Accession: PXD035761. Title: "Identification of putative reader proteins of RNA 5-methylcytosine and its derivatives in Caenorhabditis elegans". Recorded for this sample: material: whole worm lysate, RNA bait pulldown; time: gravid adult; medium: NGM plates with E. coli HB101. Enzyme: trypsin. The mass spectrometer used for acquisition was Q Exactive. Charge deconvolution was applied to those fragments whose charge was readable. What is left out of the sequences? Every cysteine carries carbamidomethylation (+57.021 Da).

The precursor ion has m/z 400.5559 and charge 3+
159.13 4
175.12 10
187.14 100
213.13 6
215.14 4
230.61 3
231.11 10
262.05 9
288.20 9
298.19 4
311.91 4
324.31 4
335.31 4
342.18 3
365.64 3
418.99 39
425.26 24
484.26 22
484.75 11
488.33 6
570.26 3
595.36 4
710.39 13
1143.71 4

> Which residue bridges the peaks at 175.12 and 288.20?
Gap of 113.08 observed, consistent with residue mass 113.08 for leucine or isoleucine (L/I).

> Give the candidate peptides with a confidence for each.
TLQFDGLHIR
P(correct): 99%
Runners-up: nothing close

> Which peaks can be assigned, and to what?
mz,ion
175.12,y1
187.14,a2
213.13,y3++
215.14,b2
288.20,y2
298.19,y5++
425.26,y3
484.26,y8-H2O++
484.75,y8-NH3++
595.36,y5
710.39,y6

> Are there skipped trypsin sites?
No.

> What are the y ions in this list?
y1, y2, y3, y5 and y6.